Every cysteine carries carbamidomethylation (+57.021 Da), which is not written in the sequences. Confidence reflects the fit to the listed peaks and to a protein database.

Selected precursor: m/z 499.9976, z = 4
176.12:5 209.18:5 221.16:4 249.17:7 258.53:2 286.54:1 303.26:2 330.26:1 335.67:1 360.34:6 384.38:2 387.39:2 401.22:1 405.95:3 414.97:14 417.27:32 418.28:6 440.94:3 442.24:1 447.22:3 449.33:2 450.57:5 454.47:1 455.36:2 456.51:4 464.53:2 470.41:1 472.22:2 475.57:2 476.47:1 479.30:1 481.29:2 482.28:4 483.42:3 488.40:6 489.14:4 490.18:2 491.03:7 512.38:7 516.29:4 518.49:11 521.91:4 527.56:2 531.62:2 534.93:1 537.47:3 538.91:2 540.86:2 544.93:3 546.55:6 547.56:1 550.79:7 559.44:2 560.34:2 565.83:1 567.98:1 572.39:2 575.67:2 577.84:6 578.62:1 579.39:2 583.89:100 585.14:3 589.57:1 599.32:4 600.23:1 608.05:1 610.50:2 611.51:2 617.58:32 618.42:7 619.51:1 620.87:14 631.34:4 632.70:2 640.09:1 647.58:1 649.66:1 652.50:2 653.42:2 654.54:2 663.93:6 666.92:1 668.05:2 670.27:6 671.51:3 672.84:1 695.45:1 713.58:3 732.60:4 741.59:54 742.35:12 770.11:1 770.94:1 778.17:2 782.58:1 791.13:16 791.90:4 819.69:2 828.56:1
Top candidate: FTVDKVNFHMFDVGGQR
Reliability: 0.99
Other candidates: -
Mods: none
Error: -0.6 ppm
Cleavages seen: 8 of 16
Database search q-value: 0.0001
Measured neutral mass: 1995.961 Da
Annotation: 221.16 -> a2, 249.17 -> b2, 303.26 -> y2, 360.34 -> y3, 417.27 -> y4, 418.28 -> y4 M+1, 516.29 -> y5, 583.89 -> y15^3+, 610.50 -> b10^2+, 617.58 -> y16^3+, 631.34 -> y6, 741.59 -> b12^2+, 791.13 -> b13^2+

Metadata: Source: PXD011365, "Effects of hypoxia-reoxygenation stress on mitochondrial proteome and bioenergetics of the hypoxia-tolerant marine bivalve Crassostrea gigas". Sample species: Magallana gigas. Sample details: material: gill mitochondria; extract: phosphoprotein-enriched mitochondrial proteins. The proteins underwent trypsin digestion. The fragment scans are low resolution (about ±0.5 m/z).